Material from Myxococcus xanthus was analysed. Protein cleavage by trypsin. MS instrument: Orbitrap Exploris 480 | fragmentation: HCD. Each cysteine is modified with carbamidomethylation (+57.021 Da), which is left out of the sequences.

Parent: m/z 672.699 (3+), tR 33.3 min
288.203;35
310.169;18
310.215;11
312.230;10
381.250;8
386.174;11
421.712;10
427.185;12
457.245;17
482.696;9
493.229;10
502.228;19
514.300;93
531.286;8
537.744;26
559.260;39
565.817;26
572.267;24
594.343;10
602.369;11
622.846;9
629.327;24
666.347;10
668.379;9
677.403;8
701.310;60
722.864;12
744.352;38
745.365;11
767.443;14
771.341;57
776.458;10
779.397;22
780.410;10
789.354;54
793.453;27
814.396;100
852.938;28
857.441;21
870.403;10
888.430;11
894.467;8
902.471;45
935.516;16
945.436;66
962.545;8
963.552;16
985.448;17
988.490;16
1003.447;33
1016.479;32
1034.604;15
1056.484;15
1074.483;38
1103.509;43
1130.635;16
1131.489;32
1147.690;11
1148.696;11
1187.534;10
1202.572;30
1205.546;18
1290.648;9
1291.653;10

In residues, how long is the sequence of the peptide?
17 residues.

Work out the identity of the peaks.
288.203 [y(2) +LR], 514.300 [y(4) +PE], 629.327 [y(5) +D], 744.352 [y(6) +D], 857.441 [y(7) +L], 988.490 [y(8) +M], 1103.509 [y(9) +D], 1202.572 [y(10) +V], 722.864 [y(12)^2+ +NK], 779.397 [y(13)^2+ +L], 852.938 [y(14)^2+ +F], 902.471 [y(15)^2+ +V], 312.230 [b(3) +IVV], 457.245 [int. NKVD]

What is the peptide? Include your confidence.
IVVFLNKVDMLDDPELR (confidence 0.99)